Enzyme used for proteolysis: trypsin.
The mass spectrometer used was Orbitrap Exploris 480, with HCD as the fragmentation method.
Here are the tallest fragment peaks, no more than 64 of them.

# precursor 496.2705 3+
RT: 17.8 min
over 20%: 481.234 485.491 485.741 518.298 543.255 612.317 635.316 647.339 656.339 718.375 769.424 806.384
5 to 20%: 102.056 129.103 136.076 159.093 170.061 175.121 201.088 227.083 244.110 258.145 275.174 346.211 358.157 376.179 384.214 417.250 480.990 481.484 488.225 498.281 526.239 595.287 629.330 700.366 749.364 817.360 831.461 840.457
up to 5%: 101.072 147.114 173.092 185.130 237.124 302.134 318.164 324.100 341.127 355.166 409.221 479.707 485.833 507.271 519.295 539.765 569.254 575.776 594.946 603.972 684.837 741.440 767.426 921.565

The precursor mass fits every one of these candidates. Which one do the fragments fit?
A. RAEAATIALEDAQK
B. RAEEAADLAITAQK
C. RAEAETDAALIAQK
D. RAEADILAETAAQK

D
Matched b and y ions by option: 3 for A, 3 for B, 3 for C and 12 for D.

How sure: secure
Fragment annotation: 101.072 [Imm-Q], 102.056 [Imm-E], 129.103 [y1-H2O], 147.114 [y1], 258.145 [y2-NH3], 275.174 [y2], 302.134 [internal-AET], 346.211 [y3], 417.250 [y4], 518.298 [y5], 543.255 [b5], 629.330 [y6-H2O], 647.339 [y6], 656.339 [b6], 700.366 [y7-H2O], 718.375 [y7], 769.424 [b7], 831.461 [y8], 840.457 [b8]